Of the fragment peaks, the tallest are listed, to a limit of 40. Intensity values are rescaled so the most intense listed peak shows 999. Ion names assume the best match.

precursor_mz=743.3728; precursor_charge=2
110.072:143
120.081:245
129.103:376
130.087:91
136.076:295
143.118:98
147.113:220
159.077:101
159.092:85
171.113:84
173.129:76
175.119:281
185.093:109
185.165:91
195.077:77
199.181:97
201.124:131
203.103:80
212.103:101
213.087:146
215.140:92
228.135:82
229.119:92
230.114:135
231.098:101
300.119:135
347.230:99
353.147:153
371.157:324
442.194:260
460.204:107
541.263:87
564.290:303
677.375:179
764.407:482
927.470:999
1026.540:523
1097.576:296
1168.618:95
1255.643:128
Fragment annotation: Imm-F = 120.081, Imm-Y = 136.076, int AV-CO = 143.118, int SA = 159.077, int AV = 171.113, int SL-CO = 173.129, y1 = 175.119, int SL = 201.124, a2 = 203.103, int SAA-H2O = 212.103, b2-H2O = 213.087, int SAA = 230.114, b2 = 231.098, b3-H2O = 300.119, b4-H2O = 371.157, b5-H2O = 442.194, b5 = 460.204, b6-H2O = 541.263, y5 = 564.290, y6 = 677.375, y7 = 764.407, y8 = 927.470, y9 = 1026.540, y10 = 1097.576, y11 = 1168.618, y12 = 1255.643
Call: ETSAAVYSLGFANR (confidence 0.99)
Elemental formula: C65H100N18O22
Theoretical neutral mass: 1484.7260 Da
Matched intensity: 76%
Bonds covered: 9 of 13
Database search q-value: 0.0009
Order not fixed by the main ion series: E1-T2, G10-N13

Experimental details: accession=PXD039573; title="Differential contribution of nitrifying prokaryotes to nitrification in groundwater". Conditions of this sample: material: groundwater filter biomass (0.2 µm); setting: karstic carbonate rock aquifer groundwater; extract: phenol-chloroform protein extract, in-gel tryptic digest. Digestion was done with trypsin. MS/MS on Q Exactive HF, fragmentation by HCD.